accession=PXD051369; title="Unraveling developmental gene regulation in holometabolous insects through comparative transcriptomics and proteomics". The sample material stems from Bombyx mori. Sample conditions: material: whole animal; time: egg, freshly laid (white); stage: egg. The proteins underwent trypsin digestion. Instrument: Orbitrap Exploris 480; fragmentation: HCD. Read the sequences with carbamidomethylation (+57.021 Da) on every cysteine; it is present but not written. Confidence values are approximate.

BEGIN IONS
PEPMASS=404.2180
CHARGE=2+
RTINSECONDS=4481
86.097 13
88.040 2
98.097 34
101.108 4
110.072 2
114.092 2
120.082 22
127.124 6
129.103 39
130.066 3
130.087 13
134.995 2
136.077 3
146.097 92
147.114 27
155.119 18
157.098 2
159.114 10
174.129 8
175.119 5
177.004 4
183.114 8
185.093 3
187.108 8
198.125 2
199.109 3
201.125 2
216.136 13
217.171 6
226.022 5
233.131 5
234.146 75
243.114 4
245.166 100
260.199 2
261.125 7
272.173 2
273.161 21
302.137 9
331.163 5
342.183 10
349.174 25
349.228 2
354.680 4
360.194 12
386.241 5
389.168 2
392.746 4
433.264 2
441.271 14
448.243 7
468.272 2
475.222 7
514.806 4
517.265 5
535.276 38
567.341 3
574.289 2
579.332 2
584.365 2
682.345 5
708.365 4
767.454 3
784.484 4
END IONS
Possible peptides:
1. [+26.0157]-VFSVDSK 85%
2. something else 15%
PTMs: an acetaldehyde adduct on the N-terminus | Calculated mass: 806.4174 Da | Share of listed intensity explained: 64% | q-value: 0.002
Ion assignments: 88.040 [D immonium], 98.097 [a1], 101.108 [K immonium], 120.082 [F immonium], 129.103 [y1-18], 130.087 [y1-17], 147.114 [y1], 159.114 [int(SV-28)], 187.108 [int(SV)], 216.136 [y2-18], 234.146 [y2], 245.166 [a2], 273.161 [b2], 302.137 [int(SVD)], 331.163 [y3-18], 342.183 [b3-18], 349.174 [y3], 360.194 [b3], 389.168 [int(SVDS)], 448.243 [y4], 517.265 [y5-18], 535.276 [y5], 574.289 [b5], 682.345 [y6]